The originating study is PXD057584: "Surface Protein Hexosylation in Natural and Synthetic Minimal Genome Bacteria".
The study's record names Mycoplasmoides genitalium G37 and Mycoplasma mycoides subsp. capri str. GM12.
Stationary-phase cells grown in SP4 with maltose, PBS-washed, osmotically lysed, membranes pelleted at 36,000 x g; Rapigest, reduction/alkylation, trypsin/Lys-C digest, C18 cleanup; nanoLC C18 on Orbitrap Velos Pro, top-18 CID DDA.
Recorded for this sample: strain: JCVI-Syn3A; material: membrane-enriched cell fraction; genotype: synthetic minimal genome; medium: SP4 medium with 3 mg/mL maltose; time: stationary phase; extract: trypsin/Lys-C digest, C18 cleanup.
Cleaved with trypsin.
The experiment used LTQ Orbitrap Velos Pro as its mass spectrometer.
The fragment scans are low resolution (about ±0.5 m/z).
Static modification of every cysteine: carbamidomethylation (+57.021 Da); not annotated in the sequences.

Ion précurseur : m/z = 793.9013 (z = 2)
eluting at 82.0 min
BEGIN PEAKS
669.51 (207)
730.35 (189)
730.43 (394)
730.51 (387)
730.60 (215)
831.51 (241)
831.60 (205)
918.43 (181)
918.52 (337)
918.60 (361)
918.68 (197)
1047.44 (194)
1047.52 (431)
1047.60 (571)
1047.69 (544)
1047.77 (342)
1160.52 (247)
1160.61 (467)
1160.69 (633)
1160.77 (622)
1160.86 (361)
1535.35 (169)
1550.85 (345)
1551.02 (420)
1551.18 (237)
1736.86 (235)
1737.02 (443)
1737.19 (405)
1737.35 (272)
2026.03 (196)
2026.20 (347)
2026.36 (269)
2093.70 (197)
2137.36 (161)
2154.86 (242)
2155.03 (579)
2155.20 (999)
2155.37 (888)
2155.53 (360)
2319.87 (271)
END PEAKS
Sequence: VDLVIESTGFYTDK, very likely
Formula: C72H111N15O25
Mass error: +0.3 ppm
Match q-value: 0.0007
Residues the ladder does not order: V1-V4, G9-K14
Assigned peaks: 669.51 b6+, 730.43 y6+, 831.51 y7+, 918.60 y8+, 1047.60 y9+, 1160.69 y10+